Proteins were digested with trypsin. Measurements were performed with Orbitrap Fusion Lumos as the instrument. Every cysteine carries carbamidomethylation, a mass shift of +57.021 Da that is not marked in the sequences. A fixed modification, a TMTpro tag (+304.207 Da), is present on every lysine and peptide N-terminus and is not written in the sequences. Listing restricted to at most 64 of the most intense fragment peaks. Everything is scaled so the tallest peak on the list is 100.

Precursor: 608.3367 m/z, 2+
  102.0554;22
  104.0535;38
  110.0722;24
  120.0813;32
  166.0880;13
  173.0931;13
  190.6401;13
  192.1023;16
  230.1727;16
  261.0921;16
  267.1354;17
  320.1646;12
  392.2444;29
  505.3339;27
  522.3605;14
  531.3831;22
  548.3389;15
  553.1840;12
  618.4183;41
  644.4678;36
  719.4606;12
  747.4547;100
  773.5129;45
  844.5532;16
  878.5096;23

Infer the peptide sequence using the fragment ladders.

Precursor m/z 608.3367 at 2+ works out to 1214.659 Da neutral mass.

The b series goes from the N-terminus, and its starting value is a proton (1.007):
b1 392.2444: +391.2371 = S with the terminal +304.21
b2 505.3339: +113.0895 = L/I
b3 618.4183: +113.0844 = L/I
b4 747.4547: +129.0364 = E
b5 878.5096: +131.0549 = M
Last b ion to MH+ minus water: 319.15 = maybe R + Y; order not shown

Partial sequence: SLLEM[319.15]. Each L may be isoleucine.

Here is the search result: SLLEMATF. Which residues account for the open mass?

- ATF: calculated 319.153, observed 319.15
Its calculated mass is 1214.654 Da, and the precursor gives 1214.659.

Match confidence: 99%
Identified fragments: Imm-E at 102.0554 | Imm-M at 104.0535 | Imm-F at 120.0813 | y1 at 166.0880 | AT internal at 173.0931 | EM internal at 261.0921 | y2 at 267.1354 | y3-H2O at 320.1646 | b1 at 392.2444 | b2 at 505.3339 | b3 at 618.4183 | b4 at 747.4547 | b5 at 878.5096